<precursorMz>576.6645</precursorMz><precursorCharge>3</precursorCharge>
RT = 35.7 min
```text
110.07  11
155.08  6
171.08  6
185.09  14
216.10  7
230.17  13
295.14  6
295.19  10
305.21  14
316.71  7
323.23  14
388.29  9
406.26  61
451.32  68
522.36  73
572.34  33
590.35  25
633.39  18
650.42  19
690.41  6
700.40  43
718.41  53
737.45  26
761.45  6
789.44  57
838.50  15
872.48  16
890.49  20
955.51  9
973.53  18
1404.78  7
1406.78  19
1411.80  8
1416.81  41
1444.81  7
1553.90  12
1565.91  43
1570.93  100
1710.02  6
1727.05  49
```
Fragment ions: 451.32 y1, 522.36 y2, 650.42 y3, 737.45 y4, 838.50 y5, 406.26 b1, 590.35 b3, 718.41 b4, 789.44 b5, 890.49 b6, 633.39 y3-17, 572.34 b3-18, 700.40 b4-18, 872.48 b6-18, 973.53 b7-18, 690.41 a4, 761.45 a5, 185.09 int PS, 216.10 int SQ, 305.21 intact tag
Candidates, best first: {"[TMTpro]-TPSQATTSQAK[TMTpro]": "99%"}
Mods: a TMTpro tag on the N-terminus and a TMTpro tag on K11
Elemental formula: C61[13C]14H128N16[15N]4O25
Calculated monoisotopic mass: 1726.9711 Da
Precursor mass error: +0.4 ppm
Share of listed intensity explained: 61%
Bonds covered: 9 of 10
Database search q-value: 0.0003
Protein's organism: Rattus norvegicus
Observed mass: 1726.972 Da
Order taken from the database: P2-S3

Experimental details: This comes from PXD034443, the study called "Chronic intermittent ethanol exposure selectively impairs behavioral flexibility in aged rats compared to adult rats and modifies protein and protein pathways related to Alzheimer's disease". The analysed material came from Rattus norvegicus. Recorded for this sample: material: hippocampus; time: young adult (8 weeks old at start); tmt mix: ethanol gavage and water gavage rats; fraction: 4. The enzyme used for digestion was trypsin. Instrument | Q Exactive HF.